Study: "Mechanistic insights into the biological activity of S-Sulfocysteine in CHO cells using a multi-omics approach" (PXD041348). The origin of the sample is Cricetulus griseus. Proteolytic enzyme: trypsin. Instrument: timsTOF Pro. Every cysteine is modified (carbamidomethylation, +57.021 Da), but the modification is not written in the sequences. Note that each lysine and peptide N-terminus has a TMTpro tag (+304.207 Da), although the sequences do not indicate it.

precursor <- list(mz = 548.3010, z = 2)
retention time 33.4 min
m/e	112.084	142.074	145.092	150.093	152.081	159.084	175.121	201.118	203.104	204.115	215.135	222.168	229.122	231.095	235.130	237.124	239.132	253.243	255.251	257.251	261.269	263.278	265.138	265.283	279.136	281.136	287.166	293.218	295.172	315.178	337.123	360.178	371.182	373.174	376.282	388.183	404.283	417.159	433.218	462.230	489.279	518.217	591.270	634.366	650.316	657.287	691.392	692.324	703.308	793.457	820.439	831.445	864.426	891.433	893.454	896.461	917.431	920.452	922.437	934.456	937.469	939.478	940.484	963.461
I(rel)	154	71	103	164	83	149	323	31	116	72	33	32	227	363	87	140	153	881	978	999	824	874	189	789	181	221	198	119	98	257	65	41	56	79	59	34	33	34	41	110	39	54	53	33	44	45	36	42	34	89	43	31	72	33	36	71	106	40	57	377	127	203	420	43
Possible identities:
1) VTEGETR	0.90
PTMs: only the fixed ones
Theoretical neutral mass: 1094.5892 Da
Intensity explained: 7%
Bond coverage: 6 of 6
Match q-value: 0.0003
Observed mass: 1094.587 Da
Interpreted peaks:
175.121,y1+
462.230,y4+
376.282,a1+
591.270,y5+
820.439,b5+
692.324,y6+
691.392,b4+
388.183,y3-NH3+
634.366,b3+
404.283,b1+